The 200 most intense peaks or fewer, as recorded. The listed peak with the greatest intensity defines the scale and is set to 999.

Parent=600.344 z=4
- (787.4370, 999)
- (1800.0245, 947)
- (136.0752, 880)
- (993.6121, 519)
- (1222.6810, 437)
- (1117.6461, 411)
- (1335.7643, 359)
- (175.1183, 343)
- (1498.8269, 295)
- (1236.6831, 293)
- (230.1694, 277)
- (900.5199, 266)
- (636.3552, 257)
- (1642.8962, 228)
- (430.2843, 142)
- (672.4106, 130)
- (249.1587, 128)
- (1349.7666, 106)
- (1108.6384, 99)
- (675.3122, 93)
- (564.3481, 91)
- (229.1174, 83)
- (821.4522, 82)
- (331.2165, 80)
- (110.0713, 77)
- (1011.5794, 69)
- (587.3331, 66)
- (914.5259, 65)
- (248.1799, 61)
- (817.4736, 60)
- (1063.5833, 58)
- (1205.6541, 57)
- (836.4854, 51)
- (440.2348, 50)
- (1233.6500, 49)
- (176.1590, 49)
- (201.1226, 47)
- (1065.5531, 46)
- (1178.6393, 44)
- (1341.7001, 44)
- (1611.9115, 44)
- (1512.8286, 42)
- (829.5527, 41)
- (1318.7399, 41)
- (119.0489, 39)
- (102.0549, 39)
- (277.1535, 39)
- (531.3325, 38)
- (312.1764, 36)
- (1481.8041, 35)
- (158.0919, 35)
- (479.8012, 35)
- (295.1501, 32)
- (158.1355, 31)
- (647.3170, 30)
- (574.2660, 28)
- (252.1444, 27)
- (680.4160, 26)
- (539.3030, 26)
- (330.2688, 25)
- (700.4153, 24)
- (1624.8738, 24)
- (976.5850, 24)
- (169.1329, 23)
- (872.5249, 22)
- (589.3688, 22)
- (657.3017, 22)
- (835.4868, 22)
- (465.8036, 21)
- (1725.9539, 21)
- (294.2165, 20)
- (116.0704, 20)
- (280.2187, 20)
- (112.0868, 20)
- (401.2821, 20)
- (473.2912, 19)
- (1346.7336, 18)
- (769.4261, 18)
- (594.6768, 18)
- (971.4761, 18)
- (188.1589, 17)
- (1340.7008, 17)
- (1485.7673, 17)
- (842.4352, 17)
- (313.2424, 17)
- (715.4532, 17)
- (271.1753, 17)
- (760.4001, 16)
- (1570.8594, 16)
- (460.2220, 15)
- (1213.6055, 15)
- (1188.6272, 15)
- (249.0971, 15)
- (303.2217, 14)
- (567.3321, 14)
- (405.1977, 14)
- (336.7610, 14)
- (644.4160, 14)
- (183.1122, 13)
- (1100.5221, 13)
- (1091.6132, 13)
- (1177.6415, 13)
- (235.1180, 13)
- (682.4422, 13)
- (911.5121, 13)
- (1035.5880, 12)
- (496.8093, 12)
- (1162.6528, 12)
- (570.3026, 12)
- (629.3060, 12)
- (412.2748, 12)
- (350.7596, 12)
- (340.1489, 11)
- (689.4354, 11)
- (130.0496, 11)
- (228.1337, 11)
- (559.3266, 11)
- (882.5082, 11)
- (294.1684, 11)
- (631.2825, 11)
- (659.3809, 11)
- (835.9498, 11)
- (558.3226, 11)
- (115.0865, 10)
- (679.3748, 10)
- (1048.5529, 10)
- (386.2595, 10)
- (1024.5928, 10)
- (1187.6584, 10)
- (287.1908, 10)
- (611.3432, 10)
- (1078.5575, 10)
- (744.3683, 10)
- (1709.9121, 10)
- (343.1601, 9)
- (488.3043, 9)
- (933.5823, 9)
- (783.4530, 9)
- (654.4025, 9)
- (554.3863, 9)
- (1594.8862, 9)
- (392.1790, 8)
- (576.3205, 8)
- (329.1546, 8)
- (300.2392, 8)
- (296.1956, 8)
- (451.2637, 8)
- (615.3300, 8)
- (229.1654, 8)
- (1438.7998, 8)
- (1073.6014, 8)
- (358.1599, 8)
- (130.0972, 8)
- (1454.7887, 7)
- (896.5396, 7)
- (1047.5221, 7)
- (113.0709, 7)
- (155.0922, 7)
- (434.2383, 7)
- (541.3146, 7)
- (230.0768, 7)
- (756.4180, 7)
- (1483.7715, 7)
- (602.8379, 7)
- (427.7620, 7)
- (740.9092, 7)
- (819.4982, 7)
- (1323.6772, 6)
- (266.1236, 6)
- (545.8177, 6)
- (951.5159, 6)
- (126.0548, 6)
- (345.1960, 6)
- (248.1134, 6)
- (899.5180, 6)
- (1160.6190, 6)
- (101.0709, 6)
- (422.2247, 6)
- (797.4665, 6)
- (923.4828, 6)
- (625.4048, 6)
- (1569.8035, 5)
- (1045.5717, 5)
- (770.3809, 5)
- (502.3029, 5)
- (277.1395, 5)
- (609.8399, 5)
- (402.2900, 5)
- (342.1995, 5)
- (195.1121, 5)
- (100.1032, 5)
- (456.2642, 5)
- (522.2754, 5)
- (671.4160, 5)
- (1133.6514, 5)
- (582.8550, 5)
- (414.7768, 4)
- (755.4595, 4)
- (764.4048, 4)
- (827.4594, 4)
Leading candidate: (+229.16)-TVELDIYLNDK(+229.16)PVQHR
ID confidence: firm, 99%
Other candidates: n/a
PTMs: a TMT 6/10/11-plex tag on the N-terminus and a TMT 6/10/11-plex tag on K11
Monoisotopic mass: 2397.3422 Da
Bond coverage: 15 of 15
Organism: Nematostella vectensis
Precursor neutral mass: 2397.347 Da
Order not fixed by the main ion series: none
Peak identities:
- imm(Q), 101.07
- imm(E), 102.05
- imm(H), 110.07
- imm(R-NH3), 112.09
- imm(Y), 136.08
- y1-NH3, 158.09
- y1, 175.12
- VE-CO internal, 201.12
- LN internal, 228.13
- VE internal, 229.12
- ND internal, 230.08
- intact tag, 230.17
- IY-CO internal, 249.16
- QH internal, 266.12
- IY internal, 277.15
- y2-H2O, 294.17
- y2-NH3, 295.15
- a1, 303.22
- y2, 312.18
- b1, 331.22
- ELD-H2O internal, 340.15
- VEL internal, 342.20
- LND internal, 343.16
- ELD internal, 358.16
- DIY internal, 392.18
- b2-H2O, 412.27
- y3-H2O, 422.22
- b2, 430.28
- y3, 440.23
- DK(+229.16) internal, 473.29
- y4-NH3, 522.28
- a3, 531.33
- y4, 539.30
- b3-H2O, 541.31
- y7-H2O^2, 545.82
- K(+229.16)PV internal, 554.39
- b3, 559.33
- y12^3, 576.32
- NDK(+229.16) internal, 587.33
- y8-H2O^2, 602.84
- y5, 636.36
- a4, 644.42
- b4-H2O, 654.40
- y9-H2O^2, 659.38
- b4, 672.41
- K(+229.16)PVQ internal, 682.44
- LNDK(+229.16) internal, 700.42
- y10-H2O^2, 740.91
- b5-H2O, 769.43
- b5, 787.44
- a6, 872.52
- b6-H2O, 882.51
- b6, 900.52
- y13-H2O^2, 911.51
- y6-NH3, 976.59
- y6, 993.61
- a7, 1035.59
- b7-H2O, 1045.57
- b7, 1063.58
- y7-NH3, 1091.61
- y7, 1108.64
- y8-NH3, 1205.65
- y8, 1222.68
- y9-NH3, 1318.74
- y9, 1335.76
- y10-NH3, 1481.80
- y10, 1498.83
- y11-NH3, 1594.89
- y11, 1611.91
- y12-NH3, 1709.91

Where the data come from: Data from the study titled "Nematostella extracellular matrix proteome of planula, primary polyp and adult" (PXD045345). Sample from Nematostella vectensis. Sample conditions: material: decellularized mesoglea (extracellular matrix). enzyme=trypsin. Data were collected on Q Exactive.